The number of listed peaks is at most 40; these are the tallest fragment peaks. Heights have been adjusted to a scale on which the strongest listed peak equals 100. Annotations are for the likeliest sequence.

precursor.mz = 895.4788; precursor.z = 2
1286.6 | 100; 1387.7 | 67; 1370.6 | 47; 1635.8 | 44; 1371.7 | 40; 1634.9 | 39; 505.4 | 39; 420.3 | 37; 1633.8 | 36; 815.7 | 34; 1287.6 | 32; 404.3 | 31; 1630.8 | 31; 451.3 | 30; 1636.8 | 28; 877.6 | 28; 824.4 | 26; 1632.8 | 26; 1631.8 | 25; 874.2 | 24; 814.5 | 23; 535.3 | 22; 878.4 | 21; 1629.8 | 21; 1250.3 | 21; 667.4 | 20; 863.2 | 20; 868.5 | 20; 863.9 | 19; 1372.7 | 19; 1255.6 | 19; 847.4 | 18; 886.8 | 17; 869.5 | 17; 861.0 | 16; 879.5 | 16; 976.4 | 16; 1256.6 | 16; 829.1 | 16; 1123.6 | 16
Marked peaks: 451.3 (y1); 667.4 (y3); 814.5 (y4); 1255.6 (y8); 1370.6 (y9); 420.3 (b1); 535.3 (b2); 847.4 (b5); 976.4 (b6); 1123.6 (b7); 886.8 (prec-18(2+)); 1256.6 (y8 iso1); 1371.7 (y9 iso1)
Leading candidate: [TMTpro]-N[Deamidated]DVNVEFSEK[TMTpro], 98%
PTMs: a TMTpro tag on the N-terminus, deamidation on N1 and a TMTpro tag on K10
Elemental formula: C66[13C]14H126N14[15N]4O27
Mass error: +2.2 ppm
Explained intensity: 28%
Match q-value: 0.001
Protein: Protein SGT1 homolog (SUGT1, Q9Y2Z0)
Location: 195-204
Organism: Homo sapiens
Residues whose order the peaks leave open: V3-V5, S8-E9

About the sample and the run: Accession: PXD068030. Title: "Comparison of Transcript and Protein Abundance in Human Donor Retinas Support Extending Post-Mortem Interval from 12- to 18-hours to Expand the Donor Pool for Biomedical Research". Species: Homo sapiens. Sample details: material: retina (macular punch inferior to fovea); mixed in multiplex: post-mortem interval 12 h and 18 h, 7 donors; fraction: high pH fraction 20% acetonitrile. Cleaved with trypsin. The measurements used Orbitrap Eclipse as the mass spectrometer and CID for fragmentation. The fragment scans are low resolution (about ±0.5 m/z).